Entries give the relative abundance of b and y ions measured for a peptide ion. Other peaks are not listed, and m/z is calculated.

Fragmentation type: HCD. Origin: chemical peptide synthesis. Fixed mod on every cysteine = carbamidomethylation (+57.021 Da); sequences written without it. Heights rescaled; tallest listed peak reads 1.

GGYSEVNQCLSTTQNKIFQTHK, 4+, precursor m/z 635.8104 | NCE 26
-----
* 115.050	0.02 b2
* 147.113	0.07 y1
* 278.114	0.08 b3
* 365.146	0.06 b4
* 478.256	0.03 y12(3+)
* 494.188	0.09 b5
* 515.951	0.03 y13(3+)
* 569.294	0.07 y14(3+)
* 572.317	0.04 y9(2+)
* 593.257	0.10 b6
* 611.981	0.07 y15(3+)
* 622.841	0.09 y10(2+)
* 649.995	0.12 y16(3+)
* 660.346	0.05 y5
* 673.365	0.20 y11(2+)
* 683.018	0.16 y17(3+)
* 707.299	0.02 b7
* 716.881	1.00 y12(2+)
* 726.032	0.03 y18(3+)
* 755.043	0.14 y19(3+)
* 773.423	0.45 y13(2+)
* 773.430	0.45 y6
* 835.358	0.03 b8
* 853.438	0.29 y14(2+)
* 917.467	0.12 y15(2+)
* 974.489	0.17 y16(2+)
* 995.389	0.04 b9
* 1024.023	0.04 y17(2+)
-----

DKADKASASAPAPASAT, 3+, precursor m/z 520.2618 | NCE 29
-----
* 120.066	0.28 y1
* 191.103	0.13 y2
* 244.129	0.06 b2
* 278.135	0.03 y3
* 315.166	0.04 b3
* 358.682	0.01 b7(2+)
* 394.201	0.03 b8(2+)
* 430.193	0.06 b4
* 437.717	0.03 b9(2+)
* 446.225	0.08 y5
* 473.235	0.16 b10(2+)
* 517.262	0.01 y6
* 521.762	0.15 b11(2+)
* 557.280	1.00 b12(2+)
* 558.288	0.09 b5
* 605.807	0.08 b13(2+)
* 614.314	0.02 y7
* 629.325	0.03 b6
* 641.325	0.17 b14(2+)
* 684.841	0.09 b15(2+)
* 685.352	0.06 y8
* 716.357	0.03 b7
* 720.360	0.02 b16(2+)
* 787.394	0.04 b8
* 874.427	0.04 b9
* 945.464	0.17 b10
* 1042.516	0.01 b11
* 1113.553	0.19 b12
-----

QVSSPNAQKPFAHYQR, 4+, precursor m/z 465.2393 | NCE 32
-----
* 175.119	0.08 y1
* 228.134	0.04 b2
* 233.624	0.01 y3(2+)
* 302.154	0.16 y4(2+)
* 303.178	0.08 y2
* 306.824	0.02 y7(3+)
* 337.672	0.05 y5(2+)
* 349.523	0.01 y8(3+)
* 392.209	0.01 y9(3+)
* 411.206	0.12 y6(2+)
* 415.888	0.03 y10(3+)
* 453.902	0.07 y11(3+)
* 459.733	0.53 y7(2+)
* 464.905	0.01 b13(3+)
* 466.241	0.34 y3
* 486.253	1.00 y12(3+)
* 515.264	0.15 y13(3+)
* 519.260	0.01 b14(3+)
* 523.780	0.20 y8(2+)
* 544.274	0.01 y14(3+)
* 587.809	0.05 y9(2+)
* 592.807	0.01 b11(2+)
* 603.300	0.20 y4
* 613.294	0.01 b6
* 623.328	0.24 y10(2+)
* 628.325	0.02 b12(2+)
* 674.337	0.16 y5
* 680.349	0.30 y11(2+)
* 684.331	0.01 b7
* 728.876	0.22 y12(2+)
* 772.392	0.01 y13(2+)
* 815.908	0.02 y14(2+)
* 821.405	0.09 y6
* 918.458	0.50 y7
* 1046.553	0.04 y8
* 1174.612	0.01 y9
-----

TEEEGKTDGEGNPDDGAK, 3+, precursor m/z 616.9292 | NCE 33
-----
* 147.113	0.12 y1
* 218.150	0.04 y2
* 231.098	0.94 b2
* 275.171	0.31 y3
* 301.643	0.30 y6(2+)
* 360.140	0.11 b3
* 390.198	0.28 y4
* 489.183	0.03 b4
* 505.225	0.09 y5
* 602.278	1.00 y6
* 624.255	0.02 b12(2+)
* 652.292	0.05 y13(2+)
* 680.802	0.36 y14(2+)
* 716.321	0.11 y7
* 745.324	0.22 y15(2+)
* 773.342	0.30 y8
* 775.347	0.04 b7
* 809.845	0.67 y16(2+)
* 874.366	0.13 y17(2+)
* 902.385	0.06 y9
* 959.406	0.17 y10
* 1074.433	0.12 y11
* 1076.438	0.03 b10
* 1133.459	0.03 b11
* 1175.481	0.21 y12
* 1344.555	0.03 b13
-----

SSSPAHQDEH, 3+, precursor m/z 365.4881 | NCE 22
-----
* 156.077	0.22 y1
* 175.071	0.26 b2
* 285.119	0.18 y2
* 333.136	0.10 y5(2+)
* 368.654	0.08 y6(2+)
* 417.180	0.87 y7(2+)
* 460.696	1.00 y8(2+)
* 504.212	0.12 y9(2+)
* 665.264	0.10 y5
* 736.301	0.07 y6
-----

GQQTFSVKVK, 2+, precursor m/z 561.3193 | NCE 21
-----
* 147.113	0.28 y1
* 186.087	0.68 b2
* 246.181	0.19 y2
* 314.146	0.28 b3
* 374.276	0.19 y3
* 415.194	0.24 b4
* 468.779	0.70 y8(2+)
* 473.345	0.09 y4
* 532.809	0.03 y9(2+)
* 560.377	0.41 y5
* 649.294	0.03 b6
* 707.445	0.48 y6
* 748.362	0.04 b7
* 808.493	0.91 y7
* 876.457	0.04 b8
* 936.551	1.00 y8
* 975.526	0.30 b9
-----

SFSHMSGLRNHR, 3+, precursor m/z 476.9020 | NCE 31
-----
* 175.119	0.34 y1
* 235.108	0.13 b2
* 312.178	0.02 y2
* 322.140	0.02 b3
* 420.233	0.14 y7(2+)
* 426.221	0.02 y3
* 485.754	0.50 y8(2+)
* 502.243	0.02 b9(2+)
* 554.283	0.38 y9(2+)
* 597.799	1.00 y10(2+)
* 671.333	0.10 y11(2+)
-----

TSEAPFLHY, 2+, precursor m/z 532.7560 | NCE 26
-----
* 182.081	0.07 y1
* 189.087	0.46 b2
* 318.130	0.21 b3
* 319.140	0.22 y2
* 338.676	0.18 y5(2+)
* 374.195	0.03 y6(2+)
* 389.167	0.20 b4
* 432.224	0.05 y3
* 438.716	0.01 y7(2+)
* 442.219	0.02 b8(2+)
* 482.232	0.05 y8(2+)
* 486.219	0.01 b5
* 579.293	0.05 y4
* 633.288	0.01 b6
* 676.345	1.00 y5
* 746.372	0.01 b7
* 747.382	0.47 y6
* 876.425	0.54 y7
* 963.457	0.13 y8
-----